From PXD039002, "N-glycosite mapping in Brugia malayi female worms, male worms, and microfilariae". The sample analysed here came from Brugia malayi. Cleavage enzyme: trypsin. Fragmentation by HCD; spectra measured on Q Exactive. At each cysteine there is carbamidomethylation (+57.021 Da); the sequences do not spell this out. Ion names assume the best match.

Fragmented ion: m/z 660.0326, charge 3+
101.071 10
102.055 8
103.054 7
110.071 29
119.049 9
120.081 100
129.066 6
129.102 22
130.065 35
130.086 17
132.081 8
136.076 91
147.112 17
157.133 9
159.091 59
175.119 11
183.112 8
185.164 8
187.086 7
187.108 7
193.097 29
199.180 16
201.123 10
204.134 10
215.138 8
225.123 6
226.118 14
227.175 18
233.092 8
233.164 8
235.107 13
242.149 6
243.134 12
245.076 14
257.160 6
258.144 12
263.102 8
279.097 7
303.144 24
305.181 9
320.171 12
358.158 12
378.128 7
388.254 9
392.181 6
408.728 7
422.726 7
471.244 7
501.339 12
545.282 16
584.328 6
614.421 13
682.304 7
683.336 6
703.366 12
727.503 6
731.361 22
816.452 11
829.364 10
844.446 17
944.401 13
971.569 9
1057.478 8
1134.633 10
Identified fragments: {"y1 +K": 147.112, "y3 +LQ": 388.254, "y4 +L": 501.339, "y5 +L": 614.421, "y6 +L": 727.503, "y8 +DE": 971.569, "y9 +Y": 1134.633, "b2 +YR": 320.171, "b4 +PQ": 545.282, "b5 +W": 731.361, "b6 +L": 844.446, "b6^2": 422.726, "y1-H2O": 129.102, "y1-NH3": 130.086, "y2-H2O": 257.160, "y2-NH3": 258.144, "b2-NH3": 303.144, "a5": 703.366, "a6": 816.452, "internal DEL": 358.158, "internal LYD": 392.181, "internal DELL": 471.244, "Q immonium": 101.071, "E immonium": 102.055, "Y immonium": 136.076, "W immonium": 159.091}
Peptide call: YRPQWLYDELLLLQK (prob. 99%)
Modified residues: none; Chemical formula: C95H144N22O24; Calculated mass: 1977.0724 Da; Error: +1.8 ppm; Explained intensity: 47%